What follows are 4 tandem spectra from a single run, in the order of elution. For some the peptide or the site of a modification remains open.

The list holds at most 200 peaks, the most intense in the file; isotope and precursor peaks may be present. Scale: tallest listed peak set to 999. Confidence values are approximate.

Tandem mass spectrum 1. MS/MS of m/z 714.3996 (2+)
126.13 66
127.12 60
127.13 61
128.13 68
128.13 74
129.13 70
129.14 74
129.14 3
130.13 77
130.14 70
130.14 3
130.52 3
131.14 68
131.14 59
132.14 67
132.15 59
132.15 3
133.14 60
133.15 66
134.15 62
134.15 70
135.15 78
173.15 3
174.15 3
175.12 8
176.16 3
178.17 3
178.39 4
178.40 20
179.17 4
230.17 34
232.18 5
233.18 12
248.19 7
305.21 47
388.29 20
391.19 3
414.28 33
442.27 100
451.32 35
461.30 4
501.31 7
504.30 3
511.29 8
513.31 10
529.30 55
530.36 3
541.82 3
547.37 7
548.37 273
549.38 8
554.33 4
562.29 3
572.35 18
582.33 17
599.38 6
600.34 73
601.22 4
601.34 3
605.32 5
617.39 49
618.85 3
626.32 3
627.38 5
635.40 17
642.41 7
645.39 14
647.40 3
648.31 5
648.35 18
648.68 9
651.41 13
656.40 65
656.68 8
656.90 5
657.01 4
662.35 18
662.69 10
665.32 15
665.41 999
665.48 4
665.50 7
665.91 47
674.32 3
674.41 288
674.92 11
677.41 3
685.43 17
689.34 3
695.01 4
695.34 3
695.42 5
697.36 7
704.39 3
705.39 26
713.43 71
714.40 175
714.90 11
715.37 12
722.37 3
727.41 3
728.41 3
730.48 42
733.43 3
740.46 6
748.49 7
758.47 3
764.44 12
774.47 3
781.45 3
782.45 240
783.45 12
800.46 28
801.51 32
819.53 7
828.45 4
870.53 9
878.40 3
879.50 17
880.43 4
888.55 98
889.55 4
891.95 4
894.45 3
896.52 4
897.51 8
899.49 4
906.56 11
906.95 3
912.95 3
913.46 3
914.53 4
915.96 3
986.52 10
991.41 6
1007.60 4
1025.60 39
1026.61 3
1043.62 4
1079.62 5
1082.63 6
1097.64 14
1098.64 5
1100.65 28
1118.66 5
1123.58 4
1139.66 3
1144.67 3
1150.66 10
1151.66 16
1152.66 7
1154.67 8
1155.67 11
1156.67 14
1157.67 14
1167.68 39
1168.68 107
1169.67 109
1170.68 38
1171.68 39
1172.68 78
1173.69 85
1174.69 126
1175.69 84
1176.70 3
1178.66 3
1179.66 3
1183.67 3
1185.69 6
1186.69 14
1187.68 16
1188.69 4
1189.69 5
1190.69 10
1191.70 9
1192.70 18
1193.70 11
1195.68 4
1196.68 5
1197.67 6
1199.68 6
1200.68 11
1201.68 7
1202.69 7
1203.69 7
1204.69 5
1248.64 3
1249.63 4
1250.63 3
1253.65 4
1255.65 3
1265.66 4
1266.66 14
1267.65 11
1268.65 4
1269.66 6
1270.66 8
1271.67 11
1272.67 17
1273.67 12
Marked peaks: 451.32 y1 +K[TMTpro], 548.37 y2 +P, 828.45 y4 +IS[Phospho], 899.49 y5 +A, 986.52 y6 +S, 442.27 b1 +[TMTpro]-H, 529.30 b2 +S, 600.34 b3 +A, 880.43 b5 +IS[Phospho], 530.36 y2-H2O, 617.39 y3-H3PO4, 697.36 y3-H2O, 730.48 y4-H3PO4, 801.51 y5-H3PO4, 888.55 y6-H3PO4, 511.29 b2-H2O, 582.33 b3-H2O, 695.42 b4-H2O, 782.45 b5-H3PO4, 879.50 b6-H3PO4, 414.28 a1, 501.31 a2, 572.35 a3, 665.41 parent-H3PO4^2, 705.39 parent-H2O^2, 714.40 parent^2, 305.21 cleaved tag, 126.13 tag reporter, 127.12 tag reporter, 127.13 tag reporter, 128.13 tag reporter, 128.13 tag reporter, 129.13 tag reporter, 129.14 tag reporter, 129.14 tag reporter, 130.13 tag reporter, 130.14 tag reporter, 130.14 tag reporter, 131.14 tag reporter, 131.14 tag reporter, 132.14 tag reporter, 132.15 tag reporter, 132.15 tag reporter, 133.14 tag reporter, 133.15 tag reporter, 134.15 tag reporter, 134.15 tag reporter, 135.15 tag reporter, 549.38 y2 iso1, 601.34 b3 iso1, 665.91 parent-H3PO4^2 iso1, 714.90 parent^2 iso1, 783.45 b5-H3PO4 iso1, 889.55 y6-H3PO4 iso1
Top candidate: [TMTpro]-HSAIS[Phospho]PK[TMTpro] - 0.99

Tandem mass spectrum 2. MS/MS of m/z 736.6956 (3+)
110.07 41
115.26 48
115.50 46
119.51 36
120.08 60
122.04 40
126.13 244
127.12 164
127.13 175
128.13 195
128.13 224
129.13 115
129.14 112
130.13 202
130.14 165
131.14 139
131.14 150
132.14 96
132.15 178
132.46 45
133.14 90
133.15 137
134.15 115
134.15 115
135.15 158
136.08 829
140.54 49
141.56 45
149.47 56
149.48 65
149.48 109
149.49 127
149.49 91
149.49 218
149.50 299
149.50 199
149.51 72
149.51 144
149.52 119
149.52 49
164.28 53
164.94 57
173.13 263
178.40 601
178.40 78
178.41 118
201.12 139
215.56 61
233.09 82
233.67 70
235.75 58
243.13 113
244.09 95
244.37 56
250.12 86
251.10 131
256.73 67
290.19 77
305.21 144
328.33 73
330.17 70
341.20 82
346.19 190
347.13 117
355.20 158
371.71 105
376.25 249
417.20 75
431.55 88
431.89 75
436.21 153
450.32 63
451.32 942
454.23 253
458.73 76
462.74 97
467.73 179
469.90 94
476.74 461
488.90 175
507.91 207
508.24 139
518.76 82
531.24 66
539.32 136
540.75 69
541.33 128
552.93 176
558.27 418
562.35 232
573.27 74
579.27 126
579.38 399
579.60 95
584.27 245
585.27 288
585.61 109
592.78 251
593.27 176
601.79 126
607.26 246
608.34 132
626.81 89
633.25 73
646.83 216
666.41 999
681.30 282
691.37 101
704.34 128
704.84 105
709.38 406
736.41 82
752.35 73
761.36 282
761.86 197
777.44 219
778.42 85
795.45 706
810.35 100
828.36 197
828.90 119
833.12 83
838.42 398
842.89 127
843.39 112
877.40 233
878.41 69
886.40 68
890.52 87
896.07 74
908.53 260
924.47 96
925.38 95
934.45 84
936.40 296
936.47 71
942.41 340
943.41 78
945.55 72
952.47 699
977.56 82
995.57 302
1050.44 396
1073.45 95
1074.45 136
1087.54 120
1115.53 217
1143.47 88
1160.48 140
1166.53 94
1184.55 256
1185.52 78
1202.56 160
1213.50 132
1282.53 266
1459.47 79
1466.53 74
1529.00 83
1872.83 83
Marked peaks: 451.32 y1 +K[TMTpro], 579.38 y2 +Q, 290.19 y2^2, 666.41 y3 +S, 795.45 y4 +E, 908.53 y5 +L, 995.57 y6 +S, 376.25 b1 +[TMTpro]-A, 539.32 b2 +Y, 936.40 b5 +S[Phospho]TE, 1050.44 b6 +N, 1213.50 b7 +Y, 562.35 y2-NH3, 777.44 y4-H2O, 778.42 y4-NH3, 890.52 y5-H2O, 977.56 y6-H2O, 608.34 b3-H3PO4, 709.38 b4-H3PO4, 838.42 b5-H3PO4, 952.47 b6-H3PO4, 1115.53 b7-H3PO4, 1202.56 b8-H3PO4, 1282.53 b8-H2O, 1185.52 a7, 173.13 internal-SL-CO, 201.12 internal-SL, 233.09 internal-YS-H2O, 243.13 internal-LE, 244.09 internal-EN, 251.10 internal-YS, 330.17 internal-SLE, 417.20 internal-SLES, 136.08 imm. Y, 305.21 cleaved tag, 126.13 tag reporter, 127.12 tag reporter, 127.13 tag reporter, 128.13 tag reporter, 128.13 tag reporter, 129.13 tag reporter, 129.14 tag reporter, 130.13 tag reporter, 130.14 tag reporter, 131.14 tag reporter, 131.14 tag reporter, 132.14 tag reporter, 132.15 tag reporter, 133.14 tag reporter, 133.15 tag reporter, 134.15 tag reporter, 134.15 tag reporter, 135.15 tag reporter
Top candidate: [TMTpro]-AYS[Phospho]TENYSLESQK[TMTpro] - 0.90; or [TMTpro]-AYST[Phospho]ENYSLESQK[TMTpro] - 0.10
Same sequence; the site is what is uncertain.

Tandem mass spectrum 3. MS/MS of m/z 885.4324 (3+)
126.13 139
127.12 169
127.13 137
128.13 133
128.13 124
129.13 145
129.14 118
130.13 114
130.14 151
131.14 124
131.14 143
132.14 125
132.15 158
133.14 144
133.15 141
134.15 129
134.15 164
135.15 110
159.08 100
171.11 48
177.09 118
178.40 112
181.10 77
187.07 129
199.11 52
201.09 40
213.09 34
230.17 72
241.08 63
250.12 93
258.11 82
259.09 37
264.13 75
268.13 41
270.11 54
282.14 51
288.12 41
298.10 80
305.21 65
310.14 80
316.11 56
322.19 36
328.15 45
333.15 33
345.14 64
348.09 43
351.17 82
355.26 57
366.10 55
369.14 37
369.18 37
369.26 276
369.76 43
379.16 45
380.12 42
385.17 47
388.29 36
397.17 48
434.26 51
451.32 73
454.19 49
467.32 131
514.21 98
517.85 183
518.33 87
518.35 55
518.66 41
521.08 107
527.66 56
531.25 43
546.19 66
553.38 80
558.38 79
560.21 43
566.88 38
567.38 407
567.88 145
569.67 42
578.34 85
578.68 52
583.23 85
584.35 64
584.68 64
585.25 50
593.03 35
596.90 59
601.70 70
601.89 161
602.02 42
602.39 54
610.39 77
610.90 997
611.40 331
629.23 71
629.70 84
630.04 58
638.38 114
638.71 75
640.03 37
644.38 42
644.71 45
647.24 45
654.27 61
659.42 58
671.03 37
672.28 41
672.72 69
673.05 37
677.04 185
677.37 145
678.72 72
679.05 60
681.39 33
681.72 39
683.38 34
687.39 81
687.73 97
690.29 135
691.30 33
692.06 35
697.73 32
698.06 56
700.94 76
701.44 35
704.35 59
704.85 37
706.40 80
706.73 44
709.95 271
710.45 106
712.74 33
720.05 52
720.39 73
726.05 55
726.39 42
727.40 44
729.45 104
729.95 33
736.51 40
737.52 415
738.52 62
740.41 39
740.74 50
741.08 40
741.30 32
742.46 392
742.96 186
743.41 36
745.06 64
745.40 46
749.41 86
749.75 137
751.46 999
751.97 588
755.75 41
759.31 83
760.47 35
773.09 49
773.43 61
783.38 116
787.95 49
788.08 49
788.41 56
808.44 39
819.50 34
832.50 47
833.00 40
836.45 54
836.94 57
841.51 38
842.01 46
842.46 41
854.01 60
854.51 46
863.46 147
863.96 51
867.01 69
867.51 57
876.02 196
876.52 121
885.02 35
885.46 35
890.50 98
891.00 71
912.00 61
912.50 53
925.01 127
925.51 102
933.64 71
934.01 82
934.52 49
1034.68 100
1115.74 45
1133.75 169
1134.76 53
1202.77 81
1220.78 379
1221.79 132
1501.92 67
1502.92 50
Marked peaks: 177.09 y2 +AS, 690.29 y7, 737.52 b1 +[TMTpro]-K[TMTpro], 369.26 b1^2, 933.64 b3 +PV, 467.32 b3^2, 1034.68 b4 +T, 517.85 b4^2, 1133.75 b5 +V, 567.38 b5^2, 1220.78 b6 +S, 610.90 b6^2, 659.42 b7^2 +P, 709.95 b8^2 +T, 159.08 y2-H2O, 288.12 y3-H2O, 345.14 y4-H2O, 672.28 y7-H2O, 759.31 y8-H3PO4, 1115.74 b5-H2O, 558.38 b5-H2O^2, 1202.77 b6-H2O, 601.89 b6-H2O^2, 700.94 b8-H2O^2, 1501.92 b9-H3PO4, 751.46 b9-H3PO4^2, 890.50 b11-H2O^2, 934.01 b12-H3PO4^2, 171.11 internal-PT-CO, 181.10 internal-PT-H2O, 187.07 internal-EG, 199.11 internal-PT, 201.09 internal-EA, 258.11 internal-GEA, 298.10 internal-EGE-H2O, 310.14 internal-PTE-H2O, 316.11 internal-EGE, 328.15 internal-PTE, 348.09 internal-PTS[Phospho]-H2O, 366.10 internal-PTS[Phospho], 380.12 internal-PTT[Phospho], 385.17 internal-PTEG, 514.21 internal-PTEGE, 585.25 internal-PTEGEA, 305.21 cleaved tag, 126.13 tag reporter, 127.12 tag reporter, 127.13 tag reporter, 128.13 tag reporter, 128.13 tag reporter, 129.13 tag reporter, 129.14 tag reporter, 130.13 tag reporter, 130.14 tag reporter, 131.14 tag reporter, 131.14 tag reporter, 132.14 tag reporter, 132.15 tag reporter, 133.14 tag reporter, 133.15 tag reporter, 134.15 tag reporter, 134.15 tag reporter, 135.15 tag reporter, 369.76 b1^2 iso1, 518.35 b4^2 iso1, 567.88 b5^2 iso1, 602.39 b6-H2O^2 iso1, 611.40 b6^2 iso1, 691.30 y7 iso1, 701.44 b8-H2O^2 iso1, 710.45 b8^2 iso1, 738.52 b1 iso1, 751.97 b9-H3PO4^2 iso1, 891.00 b11-H2O^2 iso1, 934.52 b12-H3PO4^2 iso1, 1134.76 b5 iso1, 1221.79 b6 iso1, 1502.92 b9-H3PO4 iso1
Top candidate: [TMTpro]-K[TMTpro]PVTVSPTT[Phospho]PTS[Phospho]PTEGEAS - 0.70; or [TMTpro]-K[TMTpro]PVTVSPTT[Phospho]PT[Phospho]SPTEGEAS - 0.25
Same sequence; the site is what is uncertain.

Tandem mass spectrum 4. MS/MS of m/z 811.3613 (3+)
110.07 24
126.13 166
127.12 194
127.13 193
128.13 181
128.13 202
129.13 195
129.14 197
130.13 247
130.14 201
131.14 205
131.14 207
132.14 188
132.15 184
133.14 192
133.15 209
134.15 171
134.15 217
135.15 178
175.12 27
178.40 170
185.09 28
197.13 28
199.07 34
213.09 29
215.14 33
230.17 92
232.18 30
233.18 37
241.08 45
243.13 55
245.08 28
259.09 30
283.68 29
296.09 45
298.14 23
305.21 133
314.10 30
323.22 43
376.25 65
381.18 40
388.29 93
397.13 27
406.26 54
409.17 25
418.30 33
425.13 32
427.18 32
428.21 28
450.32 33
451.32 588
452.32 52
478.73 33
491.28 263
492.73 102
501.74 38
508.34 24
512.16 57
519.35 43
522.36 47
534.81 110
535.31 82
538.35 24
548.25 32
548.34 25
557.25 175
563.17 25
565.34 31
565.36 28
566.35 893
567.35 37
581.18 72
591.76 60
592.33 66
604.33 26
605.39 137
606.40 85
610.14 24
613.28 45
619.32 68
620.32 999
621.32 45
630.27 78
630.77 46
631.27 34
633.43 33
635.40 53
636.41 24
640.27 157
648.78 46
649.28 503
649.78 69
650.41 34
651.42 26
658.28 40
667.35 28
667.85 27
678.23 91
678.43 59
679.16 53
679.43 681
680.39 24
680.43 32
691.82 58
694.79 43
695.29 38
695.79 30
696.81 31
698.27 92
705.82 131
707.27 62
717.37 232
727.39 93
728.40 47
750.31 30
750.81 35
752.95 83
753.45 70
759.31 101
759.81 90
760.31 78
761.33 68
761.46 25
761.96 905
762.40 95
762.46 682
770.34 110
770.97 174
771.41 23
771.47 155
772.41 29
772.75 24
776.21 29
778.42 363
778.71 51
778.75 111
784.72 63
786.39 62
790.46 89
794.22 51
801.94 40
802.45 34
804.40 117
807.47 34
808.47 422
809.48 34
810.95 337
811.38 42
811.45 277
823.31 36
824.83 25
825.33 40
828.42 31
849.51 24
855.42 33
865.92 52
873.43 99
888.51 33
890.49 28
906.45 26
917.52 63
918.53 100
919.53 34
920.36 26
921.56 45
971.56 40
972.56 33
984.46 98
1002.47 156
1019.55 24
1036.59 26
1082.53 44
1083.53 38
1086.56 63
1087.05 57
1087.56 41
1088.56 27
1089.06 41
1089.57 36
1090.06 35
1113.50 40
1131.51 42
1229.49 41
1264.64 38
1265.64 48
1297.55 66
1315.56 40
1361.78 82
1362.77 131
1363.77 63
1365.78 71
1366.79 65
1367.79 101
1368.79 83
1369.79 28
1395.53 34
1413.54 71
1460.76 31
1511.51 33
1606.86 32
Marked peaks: 451.32 y1 +K[TMTpro], 566.35 y2 +D, 283.68 y2^2, 679.43 y3 +I, 808.47 y4 +E, 921.56 y5 +L, 1036.59 y6 +D, 376.25 b1 +[TMTpro]-A, 491.28 b2 +D, 620.32 b3 +E, 717.37 b4 +P, 804.40 b5 +S, 1229.49 b8 +S[Phospho]EE, 1511.51 b10 +S[Phospho]D, 548.34 y2-H2O, 790.46 y4-H2O, 1019.55 y6-NH3, 786.39 b5-H2O, 873.43 b6-H3PO4, 1002.47 b7-H3PO4, 1131.51 b8-H3PO4, 1413.54 b10-H3PO4, 592.33 a3, 185.09 internal-PS, 215.14 internal-LE-CO, 241.08 internal-EE-H2O, 243.13 internal-LE, 245.08 internal-DE, 259.09 internal-EE, 305.21 cleaved tag, 126.13 tag reporter, 127.12 tag reporter, 127.13 tag reporter, 128.13 tag reporter, 128.13 tag reporter, 129.13 tag reporter, 129.14 tag reporter, 130.13 tag reporter, 130.14 tag reporter, 131.14 tag reporter, 131.14 tag reporter, 132.14 tag reporter, 132.15 tag reporter, 133.14 tag reporter, 133.15 tag reporter, 134.15 tag reporter, 134.15 tag reporter, 135.15 tag reporter, 452.32 y1 iso1, 567.35 y2 iso1, 621.32 b3 iso1, 680.43 y3 iso1, 809.48 y4 iso1
Top candidate: [TMTpro]-ADEPSS[Phospho]EES[Phospho]DLEIDK[TMTpro] - 0.95

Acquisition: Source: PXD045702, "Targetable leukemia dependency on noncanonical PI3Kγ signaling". This one is from Homo sapiens. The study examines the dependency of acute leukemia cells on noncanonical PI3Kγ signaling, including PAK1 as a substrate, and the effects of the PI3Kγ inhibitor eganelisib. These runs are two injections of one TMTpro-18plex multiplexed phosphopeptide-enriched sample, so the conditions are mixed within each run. Conditions of this sample: extract: phosphopeptide enrichment (Fe-NTA). Protease: trypsin. Fragmentation: HCD; instrument: Orbitrap Fusion Lumos.